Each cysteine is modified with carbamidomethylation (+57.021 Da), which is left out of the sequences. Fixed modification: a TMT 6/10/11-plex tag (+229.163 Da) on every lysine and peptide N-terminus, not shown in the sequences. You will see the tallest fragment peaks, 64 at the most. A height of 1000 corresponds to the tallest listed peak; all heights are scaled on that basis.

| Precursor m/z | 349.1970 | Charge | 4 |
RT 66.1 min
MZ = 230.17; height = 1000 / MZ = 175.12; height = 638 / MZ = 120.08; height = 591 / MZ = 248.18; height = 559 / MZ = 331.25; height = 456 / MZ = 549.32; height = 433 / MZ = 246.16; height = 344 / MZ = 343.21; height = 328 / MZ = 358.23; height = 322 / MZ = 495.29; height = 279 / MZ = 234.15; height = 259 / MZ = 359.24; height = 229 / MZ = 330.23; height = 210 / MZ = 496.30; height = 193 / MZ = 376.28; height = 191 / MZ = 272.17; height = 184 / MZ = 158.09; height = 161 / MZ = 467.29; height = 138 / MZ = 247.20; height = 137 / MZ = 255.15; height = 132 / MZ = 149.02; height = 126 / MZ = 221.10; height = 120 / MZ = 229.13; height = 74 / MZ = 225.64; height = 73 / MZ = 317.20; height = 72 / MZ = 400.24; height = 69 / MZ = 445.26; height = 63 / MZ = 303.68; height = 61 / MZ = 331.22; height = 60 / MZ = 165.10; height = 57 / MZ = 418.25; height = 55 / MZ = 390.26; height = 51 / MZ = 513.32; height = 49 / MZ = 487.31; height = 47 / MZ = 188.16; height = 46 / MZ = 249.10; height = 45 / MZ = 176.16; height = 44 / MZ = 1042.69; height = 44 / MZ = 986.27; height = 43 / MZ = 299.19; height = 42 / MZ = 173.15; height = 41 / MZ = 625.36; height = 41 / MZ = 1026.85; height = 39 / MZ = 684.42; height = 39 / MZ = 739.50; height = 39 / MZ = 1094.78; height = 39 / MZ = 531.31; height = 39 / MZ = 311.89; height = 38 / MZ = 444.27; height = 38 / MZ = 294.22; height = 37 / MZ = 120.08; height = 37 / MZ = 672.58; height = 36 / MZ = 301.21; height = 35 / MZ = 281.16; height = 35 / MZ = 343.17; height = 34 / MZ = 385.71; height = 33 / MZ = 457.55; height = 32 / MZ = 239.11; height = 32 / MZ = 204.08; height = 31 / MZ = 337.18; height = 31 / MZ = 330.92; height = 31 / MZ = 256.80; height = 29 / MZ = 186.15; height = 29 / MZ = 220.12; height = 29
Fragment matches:
  175.12 y1 +R
  246.16 y2 +A
  359.24 y3 +L
  496.30 y4 +H
  358.23 b1 +Q
  495.29 b2 +H
  385.71 b4++ +FQ
  158.09 y1-NH3
  229.13 y2-NH3
  330.23 a1
  467.29 a2
  120.08 immonium F
  230.17 whole tag
Potential peptides:
1) QHFQQHLAR (high, 99%)
Chemical formula: C59[13C]4H97N20[15N]O15
Share of listed intensity explained: 47%
Source protein: Deubiquitinating protein VCPIP1 (VCPIP1, Q96JH7)
Position in protein: 244-252
Organism: Homo sapiens
Observed mass: 1392.759 Da
Stretches of unproven order: F3-Q4

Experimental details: The biological material was derived from Homo sapiens. Experimental condition: material: lung tissue; clinical group: never-smoker lung adenocarcinoma without EGFR or ALK alteration; extract: tryptic peptides, high-pH reversed-phase fraction, global proteome; fraction: 19. Protease: trypsin. These are HCD spectra acquired on Q Exactive.